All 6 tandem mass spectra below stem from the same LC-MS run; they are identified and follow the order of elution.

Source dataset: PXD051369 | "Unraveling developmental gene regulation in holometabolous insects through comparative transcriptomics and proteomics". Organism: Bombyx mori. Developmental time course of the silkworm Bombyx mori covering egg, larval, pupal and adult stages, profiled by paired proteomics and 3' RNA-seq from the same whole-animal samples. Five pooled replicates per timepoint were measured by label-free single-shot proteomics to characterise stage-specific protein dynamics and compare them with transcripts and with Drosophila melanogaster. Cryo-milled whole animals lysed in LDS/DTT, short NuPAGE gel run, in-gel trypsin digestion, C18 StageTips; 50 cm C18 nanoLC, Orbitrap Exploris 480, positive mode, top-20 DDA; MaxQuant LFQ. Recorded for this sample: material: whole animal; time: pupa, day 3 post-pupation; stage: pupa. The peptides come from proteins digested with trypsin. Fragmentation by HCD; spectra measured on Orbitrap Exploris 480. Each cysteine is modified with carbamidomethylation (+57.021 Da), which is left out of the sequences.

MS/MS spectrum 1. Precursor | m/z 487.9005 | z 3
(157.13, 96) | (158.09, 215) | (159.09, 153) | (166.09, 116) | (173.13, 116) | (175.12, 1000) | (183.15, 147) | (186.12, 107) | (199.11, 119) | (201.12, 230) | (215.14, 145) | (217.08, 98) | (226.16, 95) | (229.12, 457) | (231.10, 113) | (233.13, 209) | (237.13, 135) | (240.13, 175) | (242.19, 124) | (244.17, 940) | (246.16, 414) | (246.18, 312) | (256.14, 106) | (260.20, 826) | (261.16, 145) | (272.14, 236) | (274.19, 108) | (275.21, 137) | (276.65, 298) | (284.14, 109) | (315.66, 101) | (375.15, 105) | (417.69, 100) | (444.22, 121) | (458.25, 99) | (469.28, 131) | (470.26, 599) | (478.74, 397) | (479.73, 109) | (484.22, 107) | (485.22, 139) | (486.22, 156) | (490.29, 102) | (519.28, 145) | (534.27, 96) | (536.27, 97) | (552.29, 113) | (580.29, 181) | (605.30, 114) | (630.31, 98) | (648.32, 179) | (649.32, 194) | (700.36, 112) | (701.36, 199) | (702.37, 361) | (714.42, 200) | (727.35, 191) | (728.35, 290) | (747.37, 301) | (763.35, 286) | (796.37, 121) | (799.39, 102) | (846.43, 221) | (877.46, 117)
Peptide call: EGKPWTDEDEKK 0.90
Identified fragments:
275.21 → y2
519.28 → y4
648.32 → y5
763.35 → y6
630.31 → y5-H2O
315.66 → y5-H2O 2+
580.29 → b5-H2O
796.37 → b7-H2O
159.09 → W immonium

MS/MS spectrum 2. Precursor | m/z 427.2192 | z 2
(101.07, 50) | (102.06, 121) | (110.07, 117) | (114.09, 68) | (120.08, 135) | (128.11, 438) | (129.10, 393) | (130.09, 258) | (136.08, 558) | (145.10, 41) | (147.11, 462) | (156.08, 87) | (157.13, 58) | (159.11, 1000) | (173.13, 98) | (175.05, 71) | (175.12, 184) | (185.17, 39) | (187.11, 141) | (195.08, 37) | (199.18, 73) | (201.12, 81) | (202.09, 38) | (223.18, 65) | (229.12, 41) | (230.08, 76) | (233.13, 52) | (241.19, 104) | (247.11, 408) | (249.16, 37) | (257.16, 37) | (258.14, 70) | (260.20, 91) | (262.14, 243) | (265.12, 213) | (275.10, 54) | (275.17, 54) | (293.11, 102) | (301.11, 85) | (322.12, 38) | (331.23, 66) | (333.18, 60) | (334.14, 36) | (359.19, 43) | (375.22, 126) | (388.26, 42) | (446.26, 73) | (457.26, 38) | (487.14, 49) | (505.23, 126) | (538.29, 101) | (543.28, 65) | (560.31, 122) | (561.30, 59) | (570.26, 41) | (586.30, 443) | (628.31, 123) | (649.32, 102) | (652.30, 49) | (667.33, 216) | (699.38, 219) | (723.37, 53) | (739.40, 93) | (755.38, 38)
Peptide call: SVEYLDK 0.99
Identified fragments:
147.11 → y1
262.14 → y2
375.22 → y3
538.29 → y4
667.33 → y5
187.11 → b2
129.10 → y1-H2O
130.09 → y1-NH3
649.32 → y5-H2O
159.11 → a2
102.06 → E immonium
136.08 → Y immonium

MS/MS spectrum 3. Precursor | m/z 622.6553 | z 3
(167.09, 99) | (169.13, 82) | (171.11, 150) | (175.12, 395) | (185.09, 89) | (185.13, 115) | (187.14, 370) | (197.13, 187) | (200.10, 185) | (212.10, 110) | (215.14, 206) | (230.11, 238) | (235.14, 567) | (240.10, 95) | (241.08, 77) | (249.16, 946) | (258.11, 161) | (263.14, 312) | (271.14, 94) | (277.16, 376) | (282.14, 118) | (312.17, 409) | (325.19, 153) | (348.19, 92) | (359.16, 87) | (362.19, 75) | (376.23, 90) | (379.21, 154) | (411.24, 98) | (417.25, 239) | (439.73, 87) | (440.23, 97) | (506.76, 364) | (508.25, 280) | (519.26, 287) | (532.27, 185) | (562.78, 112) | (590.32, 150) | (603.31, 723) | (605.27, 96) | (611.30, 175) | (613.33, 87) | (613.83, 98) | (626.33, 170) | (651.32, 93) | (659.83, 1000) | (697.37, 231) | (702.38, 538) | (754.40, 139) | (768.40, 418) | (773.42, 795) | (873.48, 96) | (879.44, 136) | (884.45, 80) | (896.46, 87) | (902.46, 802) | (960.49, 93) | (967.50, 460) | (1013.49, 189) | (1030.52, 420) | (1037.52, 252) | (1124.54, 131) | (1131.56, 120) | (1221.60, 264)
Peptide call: YVLATPPSPADTQHNVR 0.99
Identified fragments:
175.12 → y1
754.40 → y6
1037.52 → y9
519.26 → y9 2+
1124.54 → y10
562.78 → y10 2+
1221.60 → y11
611.30 → y11 2+
659.83 → y12 2+
263.14 → b2
376.23 → b3
651.32 → y12-NH3 2+
235.14 → a2
282.14 → internal PPS
Likely also present: LTQEAVADLER [z=2] - b2 215.14, y3 417.25, y4 532.27, y5 603.31, y6 702.38, y7 773.42, y8 902.46, y9 1030.52, y10 1131.56

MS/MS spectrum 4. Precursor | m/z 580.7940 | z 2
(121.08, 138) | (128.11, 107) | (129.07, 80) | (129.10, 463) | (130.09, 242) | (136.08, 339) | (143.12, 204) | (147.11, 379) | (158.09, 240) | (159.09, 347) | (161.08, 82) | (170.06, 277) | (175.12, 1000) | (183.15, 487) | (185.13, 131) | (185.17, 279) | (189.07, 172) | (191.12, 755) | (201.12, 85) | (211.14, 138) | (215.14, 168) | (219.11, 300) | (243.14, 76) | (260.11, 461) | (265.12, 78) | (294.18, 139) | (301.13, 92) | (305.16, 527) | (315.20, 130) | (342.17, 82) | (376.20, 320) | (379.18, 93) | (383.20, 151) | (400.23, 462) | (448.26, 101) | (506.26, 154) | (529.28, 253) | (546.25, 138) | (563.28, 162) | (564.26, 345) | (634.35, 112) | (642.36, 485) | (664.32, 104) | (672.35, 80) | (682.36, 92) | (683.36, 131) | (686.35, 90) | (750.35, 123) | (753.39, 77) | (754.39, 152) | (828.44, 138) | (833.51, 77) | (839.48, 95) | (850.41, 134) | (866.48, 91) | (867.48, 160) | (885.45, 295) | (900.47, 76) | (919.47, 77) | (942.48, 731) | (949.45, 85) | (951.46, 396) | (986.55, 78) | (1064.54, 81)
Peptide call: AFGGWIEPQR 0.90
Identified fragments:
175.12 → y1
400.23 → y3
529.28 → y4
642.36 → y5
828.44 → y6
885.45 → y7
942.48 → y8
219.11 → b2
158.09 → y1-NH3
383.20 → y3-NH3
191.12 → a2
301.13 → internal GGW
159.09 → W immonium

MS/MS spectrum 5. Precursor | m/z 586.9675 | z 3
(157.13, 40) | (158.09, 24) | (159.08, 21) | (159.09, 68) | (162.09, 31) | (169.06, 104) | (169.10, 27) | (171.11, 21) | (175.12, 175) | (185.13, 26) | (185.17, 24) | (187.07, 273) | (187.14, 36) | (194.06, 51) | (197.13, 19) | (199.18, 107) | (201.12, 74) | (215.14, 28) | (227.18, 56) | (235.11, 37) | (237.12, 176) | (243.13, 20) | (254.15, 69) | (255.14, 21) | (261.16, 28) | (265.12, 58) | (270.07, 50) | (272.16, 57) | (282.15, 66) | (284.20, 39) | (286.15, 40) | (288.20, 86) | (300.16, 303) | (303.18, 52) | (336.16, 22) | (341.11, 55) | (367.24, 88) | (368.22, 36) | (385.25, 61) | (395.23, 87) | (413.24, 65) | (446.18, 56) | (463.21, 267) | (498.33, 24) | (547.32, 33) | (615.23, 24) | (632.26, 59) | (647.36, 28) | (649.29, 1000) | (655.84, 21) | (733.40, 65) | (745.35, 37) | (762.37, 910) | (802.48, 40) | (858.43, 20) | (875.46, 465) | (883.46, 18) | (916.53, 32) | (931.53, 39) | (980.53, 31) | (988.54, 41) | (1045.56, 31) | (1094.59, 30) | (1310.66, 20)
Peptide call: TYALSEYESALKDLR 0.90
Identified fragments:
175.12 → y1
288.20 → y2
802.48 → y7
931.53 → y8
1094.59 → y9
1310.66 → y11
655.84 → y11 2+
265.12 → b2
336.16 → b3
158.09 → y1-NH3
237.12 → a2

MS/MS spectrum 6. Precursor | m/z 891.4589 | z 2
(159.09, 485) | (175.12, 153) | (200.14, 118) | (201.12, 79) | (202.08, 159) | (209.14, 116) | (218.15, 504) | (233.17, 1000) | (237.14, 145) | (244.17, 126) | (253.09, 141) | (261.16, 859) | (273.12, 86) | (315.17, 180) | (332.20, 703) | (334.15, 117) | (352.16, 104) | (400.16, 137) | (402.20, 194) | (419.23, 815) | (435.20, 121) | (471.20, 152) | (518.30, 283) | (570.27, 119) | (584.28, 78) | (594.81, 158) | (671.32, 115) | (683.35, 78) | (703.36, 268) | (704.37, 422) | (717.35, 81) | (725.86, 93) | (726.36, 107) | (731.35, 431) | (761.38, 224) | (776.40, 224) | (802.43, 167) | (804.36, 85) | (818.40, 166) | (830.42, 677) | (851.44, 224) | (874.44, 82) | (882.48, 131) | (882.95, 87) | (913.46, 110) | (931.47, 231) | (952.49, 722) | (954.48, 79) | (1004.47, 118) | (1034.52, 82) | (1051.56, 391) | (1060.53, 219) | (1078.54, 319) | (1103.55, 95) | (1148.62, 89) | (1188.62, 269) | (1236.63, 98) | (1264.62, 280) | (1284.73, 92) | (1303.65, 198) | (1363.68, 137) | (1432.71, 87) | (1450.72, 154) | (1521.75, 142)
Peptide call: FLAFDHVTFWVSNAK 0.99
Identified fragments:
218.15 → y2
419.23 → y4
518.30 → y5
704.37 → y6
851.44 → y7
952.49 → y8
1051.56 → y9
1188.62 → y10
594.81 → y10 2+
1303.65 → y11
1521.75 → y13
761.38 → y13 2+
261.16 → b2
332.20 → b3
731.35 → b6
830.42 → b7
931.47 → b8
1078.54 → b9
1264.62 → b10
1363.68 → b11
1450.72 → b12
725.86 → b12 2+
818.40 → b14 2+
200.14 → y2-H2O
201.12 → y2-NH3
315.17 → y3-NH3
402.20 → y4-NH3
717.35 → y12-NH3 2+
913.46 → b8-H2O
1060.53 → b9-H2O
1432.71 → b12-H2O
233.17 → a2
703.36 → a6
802.43 → a7
1236.63 → a10
882.95 → prec-NH3 2+
202.08 → internal SN
209.14 → internal HV-CO
237.14 → internal HV
253.09 → internal DH
273.12 → internal SNA
352.16 → internal DHV
400.16 → internal FDH
435.20 → internal TFW
471.20 → internal AFDH
159.09 → W immonium
726.36 → b12 2+ M+1